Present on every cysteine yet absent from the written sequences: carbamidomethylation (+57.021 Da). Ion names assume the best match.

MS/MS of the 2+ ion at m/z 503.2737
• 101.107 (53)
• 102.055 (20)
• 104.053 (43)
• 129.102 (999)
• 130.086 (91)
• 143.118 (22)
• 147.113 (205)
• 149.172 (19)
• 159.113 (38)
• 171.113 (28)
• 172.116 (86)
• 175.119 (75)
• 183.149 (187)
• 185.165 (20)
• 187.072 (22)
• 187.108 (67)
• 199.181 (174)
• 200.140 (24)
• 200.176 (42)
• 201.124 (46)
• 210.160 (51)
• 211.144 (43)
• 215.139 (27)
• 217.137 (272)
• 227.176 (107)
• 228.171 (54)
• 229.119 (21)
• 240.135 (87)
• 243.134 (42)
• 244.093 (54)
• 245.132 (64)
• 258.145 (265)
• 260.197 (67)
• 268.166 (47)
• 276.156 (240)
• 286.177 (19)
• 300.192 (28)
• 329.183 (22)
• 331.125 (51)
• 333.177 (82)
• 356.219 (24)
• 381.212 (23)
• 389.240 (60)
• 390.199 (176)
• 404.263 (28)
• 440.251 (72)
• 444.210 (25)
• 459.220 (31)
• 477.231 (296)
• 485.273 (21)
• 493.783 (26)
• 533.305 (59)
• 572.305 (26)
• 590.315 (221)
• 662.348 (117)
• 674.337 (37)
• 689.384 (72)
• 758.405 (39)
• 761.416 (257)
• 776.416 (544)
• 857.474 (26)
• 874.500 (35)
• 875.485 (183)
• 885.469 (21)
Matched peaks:
* 101.107 = imm K
* 102.055 = imm E
* 104.053 = imm M
* 175.119 = y(1)
* 217.137 = a(2)
* 245.132 = b(2)
* 381.212 = y(6)^2
* 404.263 = y(3)
* 533.305 = y(4)
* 662.348 = y(5)
* 761.416 = y(6)
* 857.474 = y(7)-NH3
* 874.500 = y(7)
ID: MIVEETKR (prob. 99%)
Modified residues: none | Matched intensity: 17% | Organism: Fusobacterium nucleatum | Precursor neutral mass: 1004.533 Da

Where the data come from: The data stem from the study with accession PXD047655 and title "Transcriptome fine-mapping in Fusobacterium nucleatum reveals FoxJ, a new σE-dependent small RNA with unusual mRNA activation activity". The sample analysed here came from Fusobacterium nucleatum subsp. nucleatum ATCC 23726. Sample details: strain: ATCC 23726; material: cells; genome: NZ_CP028109.1. Digestion: trypsin. The measurements used Orbitrap Fusion as the mass spectrometer and HCD for fragmentation.